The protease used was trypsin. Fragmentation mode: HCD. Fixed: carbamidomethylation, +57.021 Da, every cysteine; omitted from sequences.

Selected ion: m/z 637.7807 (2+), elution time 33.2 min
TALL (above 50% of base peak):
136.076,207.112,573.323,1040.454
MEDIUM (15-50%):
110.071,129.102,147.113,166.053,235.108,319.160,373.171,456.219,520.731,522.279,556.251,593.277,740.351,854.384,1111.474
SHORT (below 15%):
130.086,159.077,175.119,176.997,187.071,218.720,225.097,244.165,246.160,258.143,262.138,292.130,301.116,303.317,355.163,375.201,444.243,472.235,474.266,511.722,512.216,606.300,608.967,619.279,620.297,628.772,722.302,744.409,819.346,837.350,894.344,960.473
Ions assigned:
- 147.113: y1 +K
- 262.138: y2 +D
- 319.160: y3 +G
- 456.219: y4 +H
- 593.277: y5 +H
- 740.351: y6 +F
- 854.384: y7 +N
- 1040.454: y9 +GE
- 520.731: y9^2
- 1111.474: y10 +A
- 556.251: y10^2
- 235.108: b2 +YA
- 292.130: b3 +G
- 819.346: b7
- 129.102: y1-H2O
- 130.086: y1-NH3
- 837.350: y7-NH3
- 511.722: y9-H2O^2
- 512.216: y9-NH3^2
- 207.112: a2
- 628.772: precursor-H2O^2
- 159.077: int. GE-CO
- 187.071: int. GE
- 301.116: int. GEN
- 110.071: H immonium
- 136.076: Y immonium
Best candidate: YAGENFHHGDK
ID confidence: 0.99
Modified residues: none | Chemical formula: C56H75N17O18 | Calculated mass: 1273.5476 Da | Mass error: -0.6 ppm | Share of listed intensity explained: 66% | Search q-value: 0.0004 | Termini: one end was not made by the enzyme | Order not shown by the fragments: none